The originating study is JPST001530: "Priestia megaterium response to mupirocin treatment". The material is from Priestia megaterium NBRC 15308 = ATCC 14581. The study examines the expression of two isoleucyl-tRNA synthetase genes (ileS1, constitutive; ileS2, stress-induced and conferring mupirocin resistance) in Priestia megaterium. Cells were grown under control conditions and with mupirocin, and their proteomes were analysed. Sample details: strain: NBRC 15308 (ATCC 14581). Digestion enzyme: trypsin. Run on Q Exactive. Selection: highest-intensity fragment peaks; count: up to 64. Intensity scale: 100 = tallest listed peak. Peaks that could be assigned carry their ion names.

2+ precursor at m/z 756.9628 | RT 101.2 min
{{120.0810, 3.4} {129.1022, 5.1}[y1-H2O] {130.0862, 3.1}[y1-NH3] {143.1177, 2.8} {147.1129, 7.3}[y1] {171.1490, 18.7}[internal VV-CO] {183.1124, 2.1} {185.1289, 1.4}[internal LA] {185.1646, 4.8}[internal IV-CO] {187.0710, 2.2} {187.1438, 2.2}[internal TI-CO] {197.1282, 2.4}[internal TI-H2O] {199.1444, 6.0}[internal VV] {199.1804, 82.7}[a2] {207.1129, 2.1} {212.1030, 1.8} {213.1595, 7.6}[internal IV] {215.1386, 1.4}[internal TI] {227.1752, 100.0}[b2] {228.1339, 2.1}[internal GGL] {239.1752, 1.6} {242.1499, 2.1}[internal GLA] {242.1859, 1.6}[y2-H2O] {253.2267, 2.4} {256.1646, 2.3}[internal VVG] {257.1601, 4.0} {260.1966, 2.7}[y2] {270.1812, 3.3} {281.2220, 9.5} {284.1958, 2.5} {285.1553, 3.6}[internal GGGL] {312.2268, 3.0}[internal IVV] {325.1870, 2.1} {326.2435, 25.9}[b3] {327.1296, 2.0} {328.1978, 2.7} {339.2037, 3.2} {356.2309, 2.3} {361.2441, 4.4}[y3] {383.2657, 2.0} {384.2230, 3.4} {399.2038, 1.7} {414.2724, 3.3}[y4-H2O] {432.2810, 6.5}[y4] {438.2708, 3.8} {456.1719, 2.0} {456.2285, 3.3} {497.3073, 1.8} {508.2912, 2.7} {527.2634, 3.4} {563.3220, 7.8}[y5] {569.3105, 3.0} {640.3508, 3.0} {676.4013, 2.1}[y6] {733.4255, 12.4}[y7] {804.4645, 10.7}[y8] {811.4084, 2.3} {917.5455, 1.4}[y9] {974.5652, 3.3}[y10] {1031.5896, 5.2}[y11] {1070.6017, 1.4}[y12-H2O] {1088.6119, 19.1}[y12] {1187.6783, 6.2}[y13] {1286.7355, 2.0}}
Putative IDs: {"IIVVGGGLAGLMATIK": "95%"}
Mass error: +0.1 ppm; Share of listed intensity explained: 81%; Cleavages seen: 14 of 15